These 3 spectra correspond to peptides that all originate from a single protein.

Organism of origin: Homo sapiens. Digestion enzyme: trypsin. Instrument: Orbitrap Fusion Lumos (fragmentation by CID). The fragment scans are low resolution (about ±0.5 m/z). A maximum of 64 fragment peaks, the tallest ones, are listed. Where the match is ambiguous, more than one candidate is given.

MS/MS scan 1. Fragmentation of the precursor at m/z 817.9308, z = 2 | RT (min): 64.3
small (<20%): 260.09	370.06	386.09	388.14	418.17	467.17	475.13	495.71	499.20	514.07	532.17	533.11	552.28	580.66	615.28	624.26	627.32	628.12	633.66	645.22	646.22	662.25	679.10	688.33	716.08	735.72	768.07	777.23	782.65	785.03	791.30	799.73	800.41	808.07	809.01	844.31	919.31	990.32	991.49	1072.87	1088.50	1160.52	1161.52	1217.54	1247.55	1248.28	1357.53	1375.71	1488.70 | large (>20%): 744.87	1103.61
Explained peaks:
260.09 y(2)
388.14 y(3)
475.13 y(4)
532.17 y(5)
645.22 y(6)
1217.54 y(11)
418.17 b(1)
662.25 b(3)
791.30 b(4)
919.31 b(5)
990.32 b(6)
1103.61 b(7)
1160.52 b(8)
1247.55 b(9)
1375.71 b(10)
1488.70 b(11)
809.01 precursor-H2O^2+
533.11 y(5) 13C
646.22 y(6) 13C
991.49 b(6) 13C
1161.52 b(8) 13C
Plausible peptides:
  (tmtpro)-IEDEQALGSQLQ: 0.99

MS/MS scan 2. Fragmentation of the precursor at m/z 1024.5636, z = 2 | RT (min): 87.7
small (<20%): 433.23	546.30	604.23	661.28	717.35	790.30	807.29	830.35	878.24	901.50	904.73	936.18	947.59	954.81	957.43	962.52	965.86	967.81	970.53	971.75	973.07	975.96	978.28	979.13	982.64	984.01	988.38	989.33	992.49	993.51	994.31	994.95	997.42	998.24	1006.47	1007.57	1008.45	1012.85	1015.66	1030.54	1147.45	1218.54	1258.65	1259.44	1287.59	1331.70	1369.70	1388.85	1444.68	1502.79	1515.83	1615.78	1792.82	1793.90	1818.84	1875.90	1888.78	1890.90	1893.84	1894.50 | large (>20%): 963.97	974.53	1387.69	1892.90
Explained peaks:
604.23 y(5)
717.35 y(6)
901.50 y(8)
1030.54 y(9)
1258.65 y(10)
1387.69 y(11)
1502.79 y(12)
1615.78 y(13)
433.23 b(1)
546.30 b(2)
661.28 b(3)
790.30 b(4)
1147.45 b(6)
1218.54 b(7)
1331.70 b(8)
1444.68 b(9)
1369.70 y(11)-H2O
1015.66 precursor-H2O^2+
1388.85 y(11) 13C
Plausible peptides:
  (tmtpro)-QLDEK(succ)EALISQLTR: 0.90

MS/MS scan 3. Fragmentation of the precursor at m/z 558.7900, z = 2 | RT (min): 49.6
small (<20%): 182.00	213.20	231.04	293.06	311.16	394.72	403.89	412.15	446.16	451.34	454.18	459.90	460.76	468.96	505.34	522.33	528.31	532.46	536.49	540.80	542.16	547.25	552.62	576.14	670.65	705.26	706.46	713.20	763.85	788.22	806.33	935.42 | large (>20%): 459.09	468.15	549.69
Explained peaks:
182.00 y(1)
311.16 y(2)
412.15 y(3)
713.20 y(6)
403.89 b(1)
576.14 b(3)
705.26 b(4)
806.33 b(5)
935.42 b(6)
293.06 y(2)-H2O
788.22 b(5)-H2O
549.69 precursor-H2O^2+
Plausible peptides:
  (tmtpro)-VTAETEY: 0.99

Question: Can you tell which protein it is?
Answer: Myosin-7 (MYH7, P12883).